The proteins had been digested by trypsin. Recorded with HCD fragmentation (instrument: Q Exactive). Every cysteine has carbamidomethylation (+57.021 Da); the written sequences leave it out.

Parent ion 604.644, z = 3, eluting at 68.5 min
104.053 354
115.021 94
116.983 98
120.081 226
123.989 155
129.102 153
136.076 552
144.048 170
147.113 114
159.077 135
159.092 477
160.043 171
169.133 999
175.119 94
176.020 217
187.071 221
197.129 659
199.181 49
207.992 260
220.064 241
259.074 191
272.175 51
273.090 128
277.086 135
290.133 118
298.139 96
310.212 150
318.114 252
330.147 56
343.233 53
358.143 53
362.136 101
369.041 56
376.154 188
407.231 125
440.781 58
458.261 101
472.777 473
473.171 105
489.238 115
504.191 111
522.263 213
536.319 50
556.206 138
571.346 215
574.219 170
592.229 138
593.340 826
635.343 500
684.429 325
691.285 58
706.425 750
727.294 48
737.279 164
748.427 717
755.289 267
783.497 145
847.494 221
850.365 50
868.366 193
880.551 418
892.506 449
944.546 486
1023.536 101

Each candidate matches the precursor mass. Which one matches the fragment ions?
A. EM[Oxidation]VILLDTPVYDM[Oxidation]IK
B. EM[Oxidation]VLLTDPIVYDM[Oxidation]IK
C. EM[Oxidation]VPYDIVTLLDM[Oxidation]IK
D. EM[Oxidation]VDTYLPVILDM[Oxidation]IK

EM[Oxidation]VDTYLPVILDM[Oxidation]IK (D).

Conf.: high, 99%
Assignments:
m/z 104.053: imm. M
m/z 129.102: y1-H2O
m/z 136.076: imm. Y
m/z 147.113: y1
m/z 259.074: b2-H2O
m/z 277.086: b2
m/z 310.212: internal-LPV
m/z 343.233: y3-CH4SO
m/z 358.143: b3-H2O
m/z 362.136: internal-M[Oxidation]VD
m/z 376.154: b3
m/z 407.231: y3
m/z 440.781: y8-CH4SO(2+)
m/z 458.261: y4-CH4SO
m/z 472.777: y8(2+)
m/z 473.171: b4-H2O
m/z 489.238: internal-ILDM[Oxidation]
m/z 522.263: y4
m/z 571.346: y5-CH4SO
m/z 574.219: b5-H2O
m/z 592.229: b5
m/z 635.343: y5
m/z 684.429: y6-CH4SO
m/z 727.294: a6
m/z 737.279: b6-H2O
m/z 748.427: y6
m/z 755.289: b6
m/z 783.497: y7-CH4SO
m/z 847.494: y7
m/z 850.365: b7-H2O
m/z 868.366: b7
m/z 880.551: y8-CH4SO
m/z 944.546: y8